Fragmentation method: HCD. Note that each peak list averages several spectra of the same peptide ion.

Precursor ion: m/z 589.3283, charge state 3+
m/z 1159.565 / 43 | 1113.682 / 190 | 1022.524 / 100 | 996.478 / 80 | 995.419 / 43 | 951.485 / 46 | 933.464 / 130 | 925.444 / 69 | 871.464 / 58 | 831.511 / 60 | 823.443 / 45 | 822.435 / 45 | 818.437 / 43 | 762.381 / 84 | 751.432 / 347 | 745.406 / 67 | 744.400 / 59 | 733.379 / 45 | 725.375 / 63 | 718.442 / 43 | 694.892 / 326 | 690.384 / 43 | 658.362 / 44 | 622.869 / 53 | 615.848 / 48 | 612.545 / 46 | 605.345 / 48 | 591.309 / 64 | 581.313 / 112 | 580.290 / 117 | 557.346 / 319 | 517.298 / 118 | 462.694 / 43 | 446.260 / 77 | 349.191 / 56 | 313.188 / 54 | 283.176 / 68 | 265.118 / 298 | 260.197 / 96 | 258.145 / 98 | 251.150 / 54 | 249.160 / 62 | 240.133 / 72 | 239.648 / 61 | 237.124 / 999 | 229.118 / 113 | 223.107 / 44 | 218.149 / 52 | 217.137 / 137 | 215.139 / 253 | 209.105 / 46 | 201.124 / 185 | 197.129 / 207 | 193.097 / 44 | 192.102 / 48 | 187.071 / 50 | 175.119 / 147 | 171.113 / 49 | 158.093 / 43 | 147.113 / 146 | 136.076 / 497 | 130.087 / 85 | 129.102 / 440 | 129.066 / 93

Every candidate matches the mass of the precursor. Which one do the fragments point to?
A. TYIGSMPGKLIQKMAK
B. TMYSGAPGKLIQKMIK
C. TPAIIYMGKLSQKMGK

Best fit: A
The b and y ion matches total 11 for A, 2 for B and 2 for C.

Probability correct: 99%
Fragment ions:
129.102	y1-18
130.087	y1-17
136.076	imm Y
147.113	y1
171.113	int. IG
201.124	y2-17
218.149	y2
237.124	a2
240.133	int. IGS-18
258.145	int. IGS
265.118	b2
283.176	int. PGK
349.191	y3
557.346	y10^2
605.345	y5
622.869	y11^2
694.892	y13^2
751.432	y14^2
831.511	y7
1113.682	y10